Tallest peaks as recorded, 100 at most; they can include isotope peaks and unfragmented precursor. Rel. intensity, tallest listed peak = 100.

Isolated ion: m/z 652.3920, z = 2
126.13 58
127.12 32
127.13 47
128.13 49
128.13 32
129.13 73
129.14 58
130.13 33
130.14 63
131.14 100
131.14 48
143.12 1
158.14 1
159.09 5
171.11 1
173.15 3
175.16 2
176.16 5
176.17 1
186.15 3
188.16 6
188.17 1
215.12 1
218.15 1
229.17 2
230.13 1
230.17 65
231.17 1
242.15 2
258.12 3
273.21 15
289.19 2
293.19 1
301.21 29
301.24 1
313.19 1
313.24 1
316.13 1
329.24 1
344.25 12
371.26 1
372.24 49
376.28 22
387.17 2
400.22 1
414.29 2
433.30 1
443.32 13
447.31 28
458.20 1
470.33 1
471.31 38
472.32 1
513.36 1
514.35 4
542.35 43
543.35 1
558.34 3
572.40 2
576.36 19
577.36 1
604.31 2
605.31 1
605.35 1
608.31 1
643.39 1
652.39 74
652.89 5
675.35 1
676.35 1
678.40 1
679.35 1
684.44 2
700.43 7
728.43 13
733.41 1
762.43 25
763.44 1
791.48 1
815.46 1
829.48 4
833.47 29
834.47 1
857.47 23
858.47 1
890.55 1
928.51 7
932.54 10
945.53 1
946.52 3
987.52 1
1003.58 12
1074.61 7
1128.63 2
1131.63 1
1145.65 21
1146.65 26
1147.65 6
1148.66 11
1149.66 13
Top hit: [TMT6plex]-AAVAWEAK[TMT6plex]
How sure: high, 99%
Alternative assignments: none
Modified residues: a TMT 6/10/11-plex tag on the N-terminus and a TMT 6/10/11-plex tag on K8 | Elemental formula: C55[13C]8H100N12[15N]2O15 | Monoisotopic mass: 1302.7702 Da | Precursor error: -0.6 ppm | Bond coverage: 7 of 7 | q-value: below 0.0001 | Order not fixed by the main ion series: none
Fragment assignments: 376.28 y1 | 447.31 y2 | 576.36 y3 | 762.43 y4 | 833.47 y5 | 932.54 y6 | 1003.58 y7 | 301.21 b1 | 372.24 b2 | 471.31 b3 | 542.35 b4 | 728.43 b5 | 857.47 b6 | 928.51 b7 | 558.34 y3-18 | 815.46 y5-18 | 273.21 a1 | 344.25 a2 | 443.32 a3 | 514.35 a4 | 700.43 a5 | 829.48 a6 | 643.39 precursor-18^2+ | 652.39 precursor^2+ | 143.12 internal-AV-28 | 171.11 internal-AV | 230.13 internal-AW-28 | 242.15 internal-AVA | 258.12 internal-AW | 316.13 internal-WE | 387.17 internal-AWE | 458.20 internal-AWEA | 159.09 immonium W | 230.17 cleaved tag | 126.13 tag reporter | 127.12 tag reporter | 127.13 tag reporter | 128.13 tag reporter | 128.13 tag reporter | 129.13 tag reporter | 129.14 tag reporter | 130.13 tag reporter | 130.14 tag reporter | 131.14 tag reporter | 131.14 tag reporter | 231.17 cleaved tag isotope | 472.32 b3 isotope | 543.35 b4 isotope | 577.36 y3 isotope | 652.89 precursor^2+ isotope | 763.44 y4 isotope | 834.47 y5 isotope | 858.47 b6 isotope

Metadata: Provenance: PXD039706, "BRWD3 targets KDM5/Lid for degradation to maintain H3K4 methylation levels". The biological material was derived from Drosophila melanogaster. Proteins were proteolysed with trypsin. Instrument: Orbitrap Fusion (fragmentation by HCD).